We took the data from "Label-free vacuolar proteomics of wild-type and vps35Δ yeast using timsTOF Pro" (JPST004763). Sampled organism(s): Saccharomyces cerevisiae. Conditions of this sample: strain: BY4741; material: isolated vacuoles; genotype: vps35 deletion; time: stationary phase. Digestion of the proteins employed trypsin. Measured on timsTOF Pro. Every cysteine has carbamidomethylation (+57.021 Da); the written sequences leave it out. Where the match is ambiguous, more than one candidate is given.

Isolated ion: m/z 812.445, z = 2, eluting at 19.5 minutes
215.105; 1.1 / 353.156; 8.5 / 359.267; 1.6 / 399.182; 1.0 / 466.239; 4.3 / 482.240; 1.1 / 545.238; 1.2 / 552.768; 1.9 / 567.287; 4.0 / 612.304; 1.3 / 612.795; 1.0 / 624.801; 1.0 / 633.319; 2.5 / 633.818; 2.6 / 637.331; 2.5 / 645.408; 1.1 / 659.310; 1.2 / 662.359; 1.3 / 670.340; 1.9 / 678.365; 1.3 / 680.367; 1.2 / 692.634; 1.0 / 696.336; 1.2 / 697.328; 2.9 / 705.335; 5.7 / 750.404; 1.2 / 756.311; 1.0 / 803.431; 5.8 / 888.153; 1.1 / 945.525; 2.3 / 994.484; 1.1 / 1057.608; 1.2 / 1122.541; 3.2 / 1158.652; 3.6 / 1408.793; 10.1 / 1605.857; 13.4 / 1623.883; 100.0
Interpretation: TNHLTLNWGVEIVK - probable, 90%
PTMs: none
Theoretical neutral mass: 1622.8780 Da
Bond coverage: 6 of 13
Source protein: Rho GDP-dissociation inhibitor (RDI1, Q12434)
Residues: 188-201
Measured neutral mass: 1622.875 Da
Peak annotations:
215.105; 1.1 = n/a / 353.156; 8.5 = b3 / 359.267; 1.6 = y3 / 399.182; 1.0 = n/a / 466.239; 4.3 = b4 / 482.240; 1.1 = b8-17(2+) / 545.238; 1.2 = n/a / 552.768; 1.9 = n/a / 567.287; 4.0 = b5 / 612.304; 1.3 = n/a / 612.795; 1.0 = n/a / 624.801; 1.0 = b11-17(2+) / 633.319; 2.5 = b11(2+) / 633.818; 2.6 = b11(2+) iso1 / 637.331; 2.5 = n/a / 645.408; 1.1 = n/a / 659.310; 1.2 = n/a / 662.359; 1.3 = b6-18 / 670.340; 1.9 = n/a / 678.365; 1.3 = n/a / 680.367; 1.2 = b6 / 692.634; 1.0 = n/a / 696.336; 1.2 = n/a / 697.328; 2.9 = n/a / 705.335; 5.7 = n/a / 750.404; 1.2 = n/a / 756.311; 1.0 = n/a / 803.431; 5.8 = prec-18(2+) / 888.153; 1.1 = n/a / 945.525; 2.3 = n/a / 994.484; 1.1 = n/a / 1057.608; 1.2 = y9 / 1122.541; 3.2 = n/a / 1158.652; 3.6 = y10 / 1408.793; 10.1 = y12 / 1605.857; 13.4 = n/a / 1623.883; 100.0 = prec